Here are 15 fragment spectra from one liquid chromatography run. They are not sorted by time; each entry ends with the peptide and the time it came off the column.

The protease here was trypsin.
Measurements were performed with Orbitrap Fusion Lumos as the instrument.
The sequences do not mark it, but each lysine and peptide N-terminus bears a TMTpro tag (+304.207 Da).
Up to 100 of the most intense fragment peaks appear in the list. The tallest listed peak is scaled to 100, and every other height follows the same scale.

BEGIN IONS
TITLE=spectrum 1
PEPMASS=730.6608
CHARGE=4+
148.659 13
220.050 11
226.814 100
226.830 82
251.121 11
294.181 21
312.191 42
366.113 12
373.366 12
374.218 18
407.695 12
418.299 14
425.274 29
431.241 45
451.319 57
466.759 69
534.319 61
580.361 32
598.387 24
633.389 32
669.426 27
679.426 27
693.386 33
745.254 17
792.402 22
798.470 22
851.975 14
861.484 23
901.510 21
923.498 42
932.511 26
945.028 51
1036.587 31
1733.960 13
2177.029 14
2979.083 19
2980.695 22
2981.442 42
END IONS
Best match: TQVNNAVSVDEKDIEAFK (near certain)
Interpreted peaks: y1+ 451.319 | b2+ 534.319 | y2+ 598.387 | b3+ 633.389 | y3+ 669.426 | DEKD internal 792.402 | y4+ 798.470 | y9++ 851.975 | y10++ 901.510 | b6+ 932.511 | y11++ 945.028
Elution time: 72.3 minutes

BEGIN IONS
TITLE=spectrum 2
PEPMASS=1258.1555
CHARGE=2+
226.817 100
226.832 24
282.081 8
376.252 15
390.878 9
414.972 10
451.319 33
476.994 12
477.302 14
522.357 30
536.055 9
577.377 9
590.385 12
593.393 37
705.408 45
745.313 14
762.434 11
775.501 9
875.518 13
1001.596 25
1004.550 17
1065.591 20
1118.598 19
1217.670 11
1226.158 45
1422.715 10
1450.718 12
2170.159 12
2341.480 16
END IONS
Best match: ATIDGLENMNSPEM(ox)VAAK (near certain)
Interpreted peaks: b1+ 376.252 | y1+ 451.319 | b2+ 477.302 | y2+ 522.357 | b3+ 590.385 | y3+ 593.393 | b4+ 705.408 | b5+ 762.434 | y5-CH4SO+ 775.501 | b6+ 875.518 | y7-CH4SO+ 1001.596 | b7+ 1004.550 | y7+ 1065.591 | b8+ 1118.598 | precursor-CH4SO++ 1226.158 | a11+ 1422.715 | b11+ 1450.718
Elution time: 68.2 minutes

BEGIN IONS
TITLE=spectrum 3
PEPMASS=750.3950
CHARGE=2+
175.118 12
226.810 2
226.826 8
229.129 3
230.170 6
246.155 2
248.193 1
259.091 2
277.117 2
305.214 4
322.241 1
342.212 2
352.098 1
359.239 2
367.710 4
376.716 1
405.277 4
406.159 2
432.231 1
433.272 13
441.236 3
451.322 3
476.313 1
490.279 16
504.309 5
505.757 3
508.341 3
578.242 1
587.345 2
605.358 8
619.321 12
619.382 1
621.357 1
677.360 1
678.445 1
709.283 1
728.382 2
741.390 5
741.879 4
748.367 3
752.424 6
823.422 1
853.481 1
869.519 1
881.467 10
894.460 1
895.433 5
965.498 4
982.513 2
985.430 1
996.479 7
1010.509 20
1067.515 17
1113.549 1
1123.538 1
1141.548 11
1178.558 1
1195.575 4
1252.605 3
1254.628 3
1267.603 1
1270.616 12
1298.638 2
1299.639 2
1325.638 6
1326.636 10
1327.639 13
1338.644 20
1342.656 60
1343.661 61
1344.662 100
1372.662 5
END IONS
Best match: QATFEEMIAR (near certain)
Interpreted peaks: y1+ 175.118 | y2-NH3+ 229.129 | y2+ 246.155 | whole tag 305.214 | y3-NH3+ 342.212 | y3+ 359.239 | a1+ 405.277 | FEE internal 406.159 | b1+ 433.272 | a2+ 476.313 | y4+ 490.279 | b2+ 504.309 | b3-H2O+ 587.345 | b3+ 605.358 | y5+ 619.321 | precursor-H2O++ 741.390 | precursor-NH3++ 741.879 | y6+ 748.367 | b4+ 752.424 | b5+ 881.467 | y7+ 895.433 | a6+ 982.513 | y8+ 996.479 | b6+ 1010.509 | y9+ 1067.515 | a7+ 1113.549 | b7-H2O+ 1123.538 | b7+ 1141.548 | b8+ 1254.628
Elution time: 69.7 minutes

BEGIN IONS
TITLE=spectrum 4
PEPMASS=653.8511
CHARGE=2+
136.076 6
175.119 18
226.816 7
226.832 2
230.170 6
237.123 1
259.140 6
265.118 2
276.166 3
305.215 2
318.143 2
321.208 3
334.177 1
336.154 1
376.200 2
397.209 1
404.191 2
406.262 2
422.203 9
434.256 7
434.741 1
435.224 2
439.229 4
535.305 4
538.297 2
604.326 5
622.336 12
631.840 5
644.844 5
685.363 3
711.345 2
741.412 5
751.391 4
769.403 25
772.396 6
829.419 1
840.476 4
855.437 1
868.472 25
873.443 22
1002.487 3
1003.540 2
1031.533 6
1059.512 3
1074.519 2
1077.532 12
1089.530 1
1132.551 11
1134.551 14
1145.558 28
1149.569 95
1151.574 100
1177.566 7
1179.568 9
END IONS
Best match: ETSFVYTR (near certain)
Interpreted peaks: Imm-Y 136.076 | y1+ 175.119 | y2-NH3+ 259.140 | y2+ 276.166 | whole tag 305.215 | TSF-H2O internal 318.143 | SFV internal 334.177 | TSF internal 336.154 | a1+ 406.262 | y3-NH3+ 422.203 | b1+ 434.256 | TSFV internal 435.224 | y3+ 439.229 | b2+ 535.305 | y4+ 538.297 | b3-H2O+ 604.326 | b3+ 622.336 | precursor-H2O++ 644.844 | y5+ 685.363 | a4+ 741.412 | b4-H2O+ 751.391 | b4+ 769.403 | y6+ 772.396 | a5+ 840.476 | y7-H2O+ 855.437 | b5+ 868.472 | y7+ 873.443 | a6+ 1003.540 | b6+ 1031.533
Elution time: 51.6 minutes

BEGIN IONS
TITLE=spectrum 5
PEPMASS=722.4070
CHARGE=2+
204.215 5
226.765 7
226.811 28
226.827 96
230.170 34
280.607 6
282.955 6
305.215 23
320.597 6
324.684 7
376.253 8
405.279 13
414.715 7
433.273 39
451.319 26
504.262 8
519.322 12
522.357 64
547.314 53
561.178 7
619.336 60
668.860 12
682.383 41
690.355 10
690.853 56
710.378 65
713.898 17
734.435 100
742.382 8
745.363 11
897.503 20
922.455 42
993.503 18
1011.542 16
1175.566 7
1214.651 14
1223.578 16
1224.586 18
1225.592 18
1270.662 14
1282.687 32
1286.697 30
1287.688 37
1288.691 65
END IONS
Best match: QNYPDAK (near certain)
Interpreted peaks: whole tag 305.215 | a1+ 405.279 | b1+ 433.273 | y1+ 451.319 | a2+ 519.322 | y2+ 522.357 | b2+ 547.314 | a3+ 682.383 | b3+ 710.378 | precursor-NH3++ 713.898 | y4+ 734.435 | y5+ 897.503 | b5+ 922.455 | b6+ 993.503 | y6+ 1011.542
Elution time: 40.6 minutes

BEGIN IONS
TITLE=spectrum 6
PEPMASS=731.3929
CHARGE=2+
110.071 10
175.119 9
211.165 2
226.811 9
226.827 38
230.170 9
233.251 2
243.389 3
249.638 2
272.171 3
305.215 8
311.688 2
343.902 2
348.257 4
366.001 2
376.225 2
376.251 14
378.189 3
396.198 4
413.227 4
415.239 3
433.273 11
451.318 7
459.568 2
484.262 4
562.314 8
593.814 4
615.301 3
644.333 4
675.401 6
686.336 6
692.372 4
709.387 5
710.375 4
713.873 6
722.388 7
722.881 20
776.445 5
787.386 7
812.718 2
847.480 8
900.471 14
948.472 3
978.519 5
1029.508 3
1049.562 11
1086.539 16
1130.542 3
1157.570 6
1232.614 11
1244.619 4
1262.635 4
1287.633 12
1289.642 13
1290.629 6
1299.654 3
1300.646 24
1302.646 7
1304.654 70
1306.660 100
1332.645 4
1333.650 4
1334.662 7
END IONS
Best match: AGEITAMAHTR (near certain)
Interpreted peaks: Imm-H 110.071 | y1+ 175.119 | whole tag 305.215 | a1+ 348.257 | b1+ 376.251 | y3-NH3+ 396.198 | y3+ 413.227 | b2+ 433.273 | y4+ 484.262 | b3+ 562.314 | b9++ 593.814 | y5+ 615.301 | b10++ 644.333 | b4+ 675.401 | y6+ 686.336 | precursor-H2O++ 722.388 | precursor-NH3++ 722.881 | b5+ 776.445 | y7+ 787.386 | b6+ 847.480 | y8+ 900.471 | b7+ 978.519 | y9+ 1029.508 | b8+ 1049.562 | y10+ 1086.539
Elution time: 47.8 minutes

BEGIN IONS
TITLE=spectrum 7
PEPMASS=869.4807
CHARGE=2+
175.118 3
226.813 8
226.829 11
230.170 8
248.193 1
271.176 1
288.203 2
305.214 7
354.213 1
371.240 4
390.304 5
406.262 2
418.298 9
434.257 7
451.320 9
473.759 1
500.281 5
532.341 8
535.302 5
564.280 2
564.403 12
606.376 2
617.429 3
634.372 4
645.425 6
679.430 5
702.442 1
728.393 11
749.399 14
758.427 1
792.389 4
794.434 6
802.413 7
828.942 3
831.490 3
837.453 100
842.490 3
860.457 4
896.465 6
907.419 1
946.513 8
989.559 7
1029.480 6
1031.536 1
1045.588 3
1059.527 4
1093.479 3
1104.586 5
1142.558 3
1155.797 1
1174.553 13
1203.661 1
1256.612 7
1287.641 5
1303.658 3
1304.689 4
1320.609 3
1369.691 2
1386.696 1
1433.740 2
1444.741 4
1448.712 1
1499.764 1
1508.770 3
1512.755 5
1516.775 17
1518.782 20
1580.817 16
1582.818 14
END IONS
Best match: ETVDFYDLK (near certain)
Interpreted peaks: whole tag 305.214 | a1+ 406.262 | b1+ 434.257 | y1+ 451.320 | b2+ 535.302 | y2+ 564.403 | a3+ 606.376 | b3+ 634.372 | y3+ 679.430 | b4+ 749.399 | y4+ 842.490 | b5+ 896.465 | y5+ 989.559 | a6+ 1031.536 | b6+ 1059.527 | y6+ 1104.586 | b7+ 1174.553 | y7+ 1203.661 | b8+ 1287.641 | y8+ 1304.689
Probably mixed in: LNIGEDVEEM(ox)LR (2+), giving y1+ 175.118 | y2+ 288.203 | b2+ 532.341 | y4+ 564.280 | b3+ 645.425 | b4+ 702.442 | y6+ 792.389 | b5+ 831.490 | y7+ 907.419 | b6+ 946.513 | b7+ 1045.588 | y9+ 1093.479 | b9+ 1303.658 | y11+ 1320.609
Elution time: 75.8 minutes

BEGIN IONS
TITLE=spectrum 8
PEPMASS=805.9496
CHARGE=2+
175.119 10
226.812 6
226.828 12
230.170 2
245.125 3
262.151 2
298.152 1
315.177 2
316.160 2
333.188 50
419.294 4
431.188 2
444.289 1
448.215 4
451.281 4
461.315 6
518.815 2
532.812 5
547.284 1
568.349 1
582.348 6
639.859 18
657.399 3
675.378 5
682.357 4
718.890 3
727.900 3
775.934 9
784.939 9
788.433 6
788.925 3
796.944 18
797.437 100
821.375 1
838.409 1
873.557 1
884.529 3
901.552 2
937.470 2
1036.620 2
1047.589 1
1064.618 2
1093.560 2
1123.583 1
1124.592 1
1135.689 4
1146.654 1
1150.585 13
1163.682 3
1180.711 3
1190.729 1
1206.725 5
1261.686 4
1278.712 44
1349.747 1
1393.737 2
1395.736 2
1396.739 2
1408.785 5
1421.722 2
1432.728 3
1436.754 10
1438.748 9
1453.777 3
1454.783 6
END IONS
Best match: RGGVVQYVDASR (near certain)
Interpreted peaks: y1+ 175.119 | y2-NH3+ 245.125 | y2+ 262.151 | y3-H2O+ 315.177 | y3-NH3+ 316.160 | y3+ 333.188 | y4-NH3+ 431.188 | y4+ 448.215 | b6++ 451.281 | b1+ 461.315 | b7++ 532.812 | y5+ 547.284 | b8++ 582.348 | b9++ 639.859 | b4-NH3+ 657.399 | b10++ 675.378 | b11++ 718.890 | precursor-H2O++ 796.944 | precursor-NH3++ 797.437 | y7-NH3+ 821.375 | y7+ 838.409 | a6+ 873.557 | b6-NH3+ 884.529 | b6+ 901.552 | y8+ 937.470 | a7+ 1036.620 | b7-NH3+ 1047.589 | b7+ 1064.618 | y10+ 1093.560 | a8+ 1135.689 | b8-NH3+ 1146.654 | y11+ 1150.585 | b8+ 1163.682 | b9-NH3+ 1261.686 | b9+ 1278.712 | b10+ 1349.747
Elution time: 45.1 minutes

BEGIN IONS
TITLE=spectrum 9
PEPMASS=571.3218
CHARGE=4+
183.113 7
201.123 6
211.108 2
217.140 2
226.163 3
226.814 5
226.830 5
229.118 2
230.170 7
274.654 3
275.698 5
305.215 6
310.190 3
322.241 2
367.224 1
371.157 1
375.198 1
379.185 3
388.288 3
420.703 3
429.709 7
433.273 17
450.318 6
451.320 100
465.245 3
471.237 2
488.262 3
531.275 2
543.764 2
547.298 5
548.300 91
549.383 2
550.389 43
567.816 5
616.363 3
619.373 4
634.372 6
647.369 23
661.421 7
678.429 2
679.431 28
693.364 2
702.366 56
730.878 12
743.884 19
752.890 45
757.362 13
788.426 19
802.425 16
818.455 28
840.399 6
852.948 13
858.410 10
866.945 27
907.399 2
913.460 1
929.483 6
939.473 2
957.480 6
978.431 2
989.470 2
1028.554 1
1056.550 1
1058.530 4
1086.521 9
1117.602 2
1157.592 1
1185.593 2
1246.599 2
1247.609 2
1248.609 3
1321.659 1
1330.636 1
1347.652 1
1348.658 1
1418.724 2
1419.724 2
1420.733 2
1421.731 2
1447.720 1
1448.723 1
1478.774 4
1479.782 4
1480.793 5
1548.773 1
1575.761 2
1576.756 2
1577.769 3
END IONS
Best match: QDVPSFRPGDTVEVK (near certain)
Interpreted peaks: TV-H2O internal 183.113 | TV internal 201.123 | VE-H2O internal 211.108 | y1++ 226.163 | VE internal 229.118 | y2++ 275.698 | whole tag 305.215 | PGDT internal 371.157 | b1+ 433.273 | y1+ 451.320 | PSFR internal 488.262 | b2-NH3+ 531.275 | b2+ 548.300 | y2+ 550.389 | b7++ 567.816 | a3+ 619.373 | b3+ 647.369 | y3-H2O+ 661.421 | y3+ 679.431 | b10-H2O++ 693.364 | b10++ 702.366 | b11-H2O++ 743.884 | b11++ 752.890 | b12++ 802.425 | y12++ 818.455 | b13++ 866.945 | b7-NH3+ 1117.602
Probably mixed in: LESVAAMSQDEAR (3+), giving y3+ 375.198 | b3+ 634.372 | y8+ 907.399 | y9+ 978.431
Elution time: 61.7 minutes

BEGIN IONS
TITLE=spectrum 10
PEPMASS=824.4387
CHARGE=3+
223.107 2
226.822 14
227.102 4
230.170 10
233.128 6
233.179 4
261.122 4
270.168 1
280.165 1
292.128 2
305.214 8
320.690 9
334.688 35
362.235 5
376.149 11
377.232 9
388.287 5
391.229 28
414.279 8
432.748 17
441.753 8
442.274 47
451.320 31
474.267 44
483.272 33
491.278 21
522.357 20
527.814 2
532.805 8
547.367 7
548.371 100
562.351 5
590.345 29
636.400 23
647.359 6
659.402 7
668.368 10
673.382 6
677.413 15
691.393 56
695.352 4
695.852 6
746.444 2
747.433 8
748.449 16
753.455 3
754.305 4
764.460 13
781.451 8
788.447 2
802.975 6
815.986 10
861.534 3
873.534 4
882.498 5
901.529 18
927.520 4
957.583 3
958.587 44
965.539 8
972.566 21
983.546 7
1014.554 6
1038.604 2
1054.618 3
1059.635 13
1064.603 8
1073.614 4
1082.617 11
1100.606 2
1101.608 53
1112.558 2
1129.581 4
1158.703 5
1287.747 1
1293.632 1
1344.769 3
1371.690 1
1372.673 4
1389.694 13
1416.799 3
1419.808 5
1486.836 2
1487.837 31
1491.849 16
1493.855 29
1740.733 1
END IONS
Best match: HPEITTVPYDSYQNAK (near certain)
Interpreted peaks: b2++ 270.168 | whole tag 305.214 | b3++ 334.688 | PYD internal 376.149 | b4++ 391.229 | a1+ 414.279 | b5-H2O++ 432.748 | b5++ 441.753 | b1+ 442.274 | y1+ 451.320 | b6-H2O++ 483.272 | y2+ 522.357 | b7-H2O++ 532.805 | y3+ 636.400 | b3+ 668.368 | y9++ 695.352 | y9++ iso1 695.852 | y4-H2O+ 746.444 | y4-NH3+ 747.433 | a4+ 753.455 | PYDSYQ internal 754.305 | y4+ 764.460 | b4+ 781.451 | b5+ 882.498 | y5+ 927.520 | b6-H2O+ 965.539 | b6+ 983.546 | y6+ 1014.554 | a7+ 1054.618 | b7-H2O+ 1064.603 | b7+ 1082.617 | y7-NH3+ 1112.558 | y7+ 1129.581 | y9-H2O+ 1371.690 | y9-NH3+ 1372.673 | y9+ 1389.694
Probably mixed in: GEVTPLAEPK (2+), giving b2+ 491.278 | y2+ 548.371 | b3+ 590.345 | y3+ 677.413 | b4+ 691.393 | y4+ 748.449 | b5+ 788.447 | y5+ 861.534 | b6+ 901.529 | y6+ 958.587 | b7+ 972.566 | y7+ 1059.635 | b8+ 1101.608 | y8+ 1158.703 | y9+ 1287.747
Elution time: 57.2 minutes

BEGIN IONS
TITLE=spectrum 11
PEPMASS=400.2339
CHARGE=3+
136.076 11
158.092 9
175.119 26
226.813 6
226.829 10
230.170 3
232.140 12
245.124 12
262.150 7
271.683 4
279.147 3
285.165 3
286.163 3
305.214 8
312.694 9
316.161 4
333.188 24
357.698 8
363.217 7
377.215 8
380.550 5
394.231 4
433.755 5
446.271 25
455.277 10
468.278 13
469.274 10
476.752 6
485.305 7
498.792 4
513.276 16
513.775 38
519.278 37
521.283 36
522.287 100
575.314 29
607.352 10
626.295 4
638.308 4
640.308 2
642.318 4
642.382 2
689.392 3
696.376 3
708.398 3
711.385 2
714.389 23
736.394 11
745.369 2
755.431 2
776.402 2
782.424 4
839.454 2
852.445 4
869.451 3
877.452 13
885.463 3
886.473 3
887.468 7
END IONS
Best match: YRELASR (near certain)
Interpreted peaks: Imm-Y 136.076 | y1-NH3+ 158.092 | y1+ 175.119 | y2-NH3+ 245.124 | y2+ 262.150 | whole tag 305.214 | b2++ 312.694 | y3-NH3+ 316.161 | y3+ 333.188 | y6-NH3++ 357.698 | b3++ 377.215 | precursor-H2O+++ 394.231 | b4++ 433.755 | y4+ 446.271 | b1+ 468.278 | b5++ 469.274 | y5+ 575.314 | b2-NH3+ 607.352 | y6-NH3+ 714.389 | b3-NH3+ 736.394
Elution time: 35.0 minutes

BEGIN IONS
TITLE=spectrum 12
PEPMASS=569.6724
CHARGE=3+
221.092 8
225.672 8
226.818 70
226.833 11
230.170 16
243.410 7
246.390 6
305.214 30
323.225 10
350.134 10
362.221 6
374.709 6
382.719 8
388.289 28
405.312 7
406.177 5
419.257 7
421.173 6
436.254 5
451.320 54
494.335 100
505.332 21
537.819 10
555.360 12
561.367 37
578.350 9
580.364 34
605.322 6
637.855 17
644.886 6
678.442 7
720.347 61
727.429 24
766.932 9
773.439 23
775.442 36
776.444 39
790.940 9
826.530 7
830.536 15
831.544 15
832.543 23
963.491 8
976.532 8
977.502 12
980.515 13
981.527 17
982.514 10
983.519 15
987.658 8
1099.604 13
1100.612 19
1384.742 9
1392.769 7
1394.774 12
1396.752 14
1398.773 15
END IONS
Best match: NGEDPVAIRK (very likely)
Interpreted peaks: whole tag 305.214 | b1+ 419.257 | y1+ 451.320 | y6++ 494.335 | b3+ 605.322 | y9++ 644.886 | b4+ 720.347 | y6+ 987.658
Elution time: 47.9 minutes

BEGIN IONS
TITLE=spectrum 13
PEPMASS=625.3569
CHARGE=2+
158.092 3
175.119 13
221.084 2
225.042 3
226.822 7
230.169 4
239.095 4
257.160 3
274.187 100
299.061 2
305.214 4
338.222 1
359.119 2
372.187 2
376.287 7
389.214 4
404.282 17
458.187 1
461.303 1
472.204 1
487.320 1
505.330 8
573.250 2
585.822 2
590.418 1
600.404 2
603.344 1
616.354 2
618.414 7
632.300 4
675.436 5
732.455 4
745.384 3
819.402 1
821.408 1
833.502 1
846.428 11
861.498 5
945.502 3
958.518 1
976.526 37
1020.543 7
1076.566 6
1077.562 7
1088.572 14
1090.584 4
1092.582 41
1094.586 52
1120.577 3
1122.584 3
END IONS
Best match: VTLGGEDVR (near certain)
Interpreted peaks: y1-NH3+ 158.092 | y1+ 175.119 | y2-NH3+ 257.160 | y2+ 274.187 | whole tag 305.214 | GGED internal 359.119 | y3-NH3+ 372.187 | a1+ 376.287 | y3+ 389.214 | b1+ 404.282 | b2-H2O+ 487.320 | b2+ 505.330 | a3+ 590.418 | b3-H2O+ 600.404 | precursor-H2O++ 616.354 | b3+ 618.414 | y6+ 632.300 | b4+ 675.436 | b5+ 732.455 | y7+ 745.384 | a6+ 833.502 | y8+ 846.428 | b6+ 861.498 | b7-H2O+ 958.518 | b7+ 976.526
Elution time: 50.5 minutes

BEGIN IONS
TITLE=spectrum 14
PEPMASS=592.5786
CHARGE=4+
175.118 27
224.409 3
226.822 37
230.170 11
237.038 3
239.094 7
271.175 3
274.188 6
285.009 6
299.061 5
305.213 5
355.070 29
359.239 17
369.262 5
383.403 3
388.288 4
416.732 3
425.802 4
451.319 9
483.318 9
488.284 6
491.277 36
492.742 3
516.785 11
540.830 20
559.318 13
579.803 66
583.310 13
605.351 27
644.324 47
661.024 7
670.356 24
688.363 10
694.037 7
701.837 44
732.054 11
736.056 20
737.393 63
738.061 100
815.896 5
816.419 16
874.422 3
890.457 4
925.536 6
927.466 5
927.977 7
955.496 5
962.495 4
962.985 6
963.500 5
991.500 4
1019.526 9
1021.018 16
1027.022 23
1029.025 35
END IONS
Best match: KLDDEWRQEAEALR (near certain)
Interpreted peaks: y1+ 175.118 | y2-NH3+ 271.175 | whole tag 305.213 | y3+ 359.239 | b1++ 369.262 | b2++ 425.802 | b3++ 483.318 | y4+ 488.284 | b4++ 540.830 | y5+ 559.318 | y9++ 579.803 | b5++ 605.351 | y10++ 644.324 | b11+++ 670.356 | y6+ 688.363 | b12+++ 694.037 | y11++ 701.837 | y13++ 815.896 | y7+ 816.419 | y8-NH3+ 955.496
Elution time: 64.1 minutes

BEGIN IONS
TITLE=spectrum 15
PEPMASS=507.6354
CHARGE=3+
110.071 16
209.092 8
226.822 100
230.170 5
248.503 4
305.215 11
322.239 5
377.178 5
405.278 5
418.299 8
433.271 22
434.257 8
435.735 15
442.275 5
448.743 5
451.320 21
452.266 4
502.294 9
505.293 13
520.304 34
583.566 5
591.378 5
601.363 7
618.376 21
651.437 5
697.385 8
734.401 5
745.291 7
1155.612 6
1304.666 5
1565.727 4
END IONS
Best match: EALHDSLK (near certain)
Interpreted peaks: Imm-H 110.071 | whole tag 305.215 | b1+ 434.257 | b5++ 435.735 | y1+ 451.320 | y5++ 452.266 | b2+ 505.293 | b3+ 618.376 | y3+ 651.437
Elution time: 48.3 minutes